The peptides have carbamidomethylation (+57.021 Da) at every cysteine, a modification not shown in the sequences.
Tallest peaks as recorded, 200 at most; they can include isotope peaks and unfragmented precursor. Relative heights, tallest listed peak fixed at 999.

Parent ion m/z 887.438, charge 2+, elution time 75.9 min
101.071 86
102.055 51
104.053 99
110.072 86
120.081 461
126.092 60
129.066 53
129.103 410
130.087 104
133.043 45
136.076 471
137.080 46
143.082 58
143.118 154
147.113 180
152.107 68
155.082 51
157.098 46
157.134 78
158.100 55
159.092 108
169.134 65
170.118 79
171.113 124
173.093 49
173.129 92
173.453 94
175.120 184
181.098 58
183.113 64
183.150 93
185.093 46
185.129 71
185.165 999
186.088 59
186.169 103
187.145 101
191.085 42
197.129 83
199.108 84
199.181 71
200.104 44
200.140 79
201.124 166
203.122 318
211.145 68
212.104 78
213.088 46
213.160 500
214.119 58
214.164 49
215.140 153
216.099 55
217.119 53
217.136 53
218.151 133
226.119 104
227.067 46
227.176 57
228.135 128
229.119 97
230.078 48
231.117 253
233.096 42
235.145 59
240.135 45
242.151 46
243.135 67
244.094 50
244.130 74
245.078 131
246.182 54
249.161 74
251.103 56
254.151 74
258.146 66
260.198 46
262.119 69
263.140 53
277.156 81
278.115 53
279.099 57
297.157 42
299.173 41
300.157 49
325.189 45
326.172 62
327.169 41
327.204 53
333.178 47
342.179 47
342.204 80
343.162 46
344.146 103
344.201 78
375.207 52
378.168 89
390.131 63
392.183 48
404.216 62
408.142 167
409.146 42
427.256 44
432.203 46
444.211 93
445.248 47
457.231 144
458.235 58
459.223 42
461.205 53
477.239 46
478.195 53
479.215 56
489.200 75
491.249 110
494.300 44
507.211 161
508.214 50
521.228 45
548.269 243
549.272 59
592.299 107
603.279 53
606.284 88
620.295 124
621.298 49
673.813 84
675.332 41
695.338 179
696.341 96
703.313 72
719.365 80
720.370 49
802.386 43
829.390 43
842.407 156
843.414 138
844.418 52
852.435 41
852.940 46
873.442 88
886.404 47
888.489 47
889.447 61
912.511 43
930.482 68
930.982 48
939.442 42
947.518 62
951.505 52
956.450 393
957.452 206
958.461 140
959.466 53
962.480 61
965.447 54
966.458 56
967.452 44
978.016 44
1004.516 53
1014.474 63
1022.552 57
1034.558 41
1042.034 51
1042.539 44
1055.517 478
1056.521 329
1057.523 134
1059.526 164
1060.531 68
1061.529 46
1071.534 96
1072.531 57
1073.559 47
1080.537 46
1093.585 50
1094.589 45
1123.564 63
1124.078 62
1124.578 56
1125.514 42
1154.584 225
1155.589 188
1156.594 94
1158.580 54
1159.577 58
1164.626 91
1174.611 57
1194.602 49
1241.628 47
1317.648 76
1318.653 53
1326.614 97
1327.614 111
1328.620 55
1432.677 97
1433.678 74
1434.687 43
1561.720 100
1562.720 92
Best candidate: LVEDYVVNFFGSADKA
Probability: 99%
Elemental formula: C82H120N18O26
Theoretical neutral mass: 1772.8621 Da
Intensity explained: 49%
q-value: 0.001
Peptide ends: one end was not made by the enzyme
Matched peaks: y2 at 218.151, y3 at 333.178, y4 at 404.216, y5 at 491.249, y6 at 548.269, y7 at 695.338, y8 at 842.407, y9 at 956.450, y10 at 1055.517, y11 at 1154.584, y12 at 1317.648, y13 at 1432.677, y14 at 1561.720, b2 at 213.160, b3 at 342.204, b4 at 457.231, b5 at 620.295, b6 at 719.365, y2-H2O at 200.140, y2-NH3 at 201.124, a2 at 185.165, a5 at 592.299, internal VN at 214.119, internal GSA at 216.099, internal ED-H2O at 227.067, internal VE at 229.119, internal YV-CO at 235.145, internal DK at 244.130, internal ED at 245.078, internal DY-CO at 251.103, internal NF at 262.119, internal YV at 263.140, internal DY at 279.099, internal VED at 344.146, internal DYV at 378.168, internal EDY-H2O at 390.131, internal EDY at 408.142, internal DYVV at 477.239, internal VEDY at 507.211, E immonium at 102.055, F immonium at 120.081, Y immonium at 136.076, Y immonium isotope at 137.080, a2 isotope at 186.169, b2 isotope at 214.164, internal EDY isotope at 409.146, b4 isotope at 458.235, internal VEDY isotope at 508.214, y6 isotope at 549.272, b5 isotope at 621.298, y7 isotope at 696.341, b6 isotope at 720.370, y8 isotope at 843.414, y8 2nd isotope at 844.418, y9 isotope at 957.452, y9 2nd isotope at 958.461, y9 3rd isotope at 959.466, y10 isotope at 1056.521, y10 2nd isotope at 1057.523, y11 isotope at 1155.589, y11 2nd isotope at 1156.594, y12 isotope at 1318.653, y13 isotope at 1433.678, y13 2nd isotope at 1434.687, y14 isotope at 1562.720

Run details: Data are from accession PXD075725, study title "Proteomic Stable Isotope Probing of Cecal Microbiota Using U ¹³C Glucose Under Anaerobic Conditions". Conditions of this sample: organism: mouse cecal microbiota; treatment: 100% U-13C glucose labelling; medium: deoxygenated M9 medium with 0.3 g/L sodium thioglycolate; setting: anaerobic incubation. Peptides were produced with trypsin as the protease. The spectra come from Orbitrap Fusion Lumos, and fragmentation was by HCD.